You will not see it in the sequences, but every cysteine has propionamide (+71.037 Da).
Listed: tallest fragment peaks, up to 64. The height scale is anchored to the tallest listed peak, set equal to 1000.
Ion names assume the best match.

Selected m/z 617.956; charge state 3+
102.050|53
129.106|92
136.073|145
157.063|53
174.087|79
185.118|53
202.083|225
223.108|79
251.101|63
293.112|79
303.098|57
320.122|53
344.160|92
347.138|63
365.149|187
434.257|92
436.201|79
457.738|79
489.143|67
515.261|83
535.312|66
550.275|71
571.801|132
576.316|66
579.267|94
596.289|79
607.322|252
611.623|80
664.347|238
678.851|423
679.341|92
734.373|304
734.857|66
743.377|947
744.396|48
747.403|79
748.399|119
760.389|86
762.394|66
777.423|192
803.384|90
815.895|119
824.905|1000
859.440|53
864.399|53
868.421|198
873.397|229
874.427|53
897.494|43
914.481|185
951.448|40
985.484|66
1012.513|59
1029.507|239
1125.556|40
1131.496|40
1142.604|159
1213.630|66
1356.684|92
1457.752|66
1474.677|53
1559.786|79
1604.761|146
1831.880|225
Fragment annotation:
y3 +MKR: 434.257
y4 +T: 535.312
y5 +E: 664.347
y6 +L: 777.423
y7 +H: 914.481
y7++: 457.738
y8 +D: 1029.507
y8++: 515.261
y9 +L: 1142.604
y9++: 571.801
b2 +NS: 202.083
b3 +Y: 365.149
y6-NH3: 760.389
y9-NH3: 1125.556
b3-H2O: 347.138
a2: 174.087
imm. Y: 136.073
Sequence: NSYEESLDHLETMKR, 99%
Mods: none | Intensity explained: 26% | Measured neutral mass: 1850.846 Da

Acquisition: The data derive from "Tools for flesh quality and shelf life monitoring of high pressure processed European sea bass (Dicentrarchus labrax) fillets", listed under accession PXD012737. The sample is from Dicentrarchus labrax. Experimental condition: run type: pooled QC. Protein cleavage by trypsin. Instrument | TripleTOF 5600.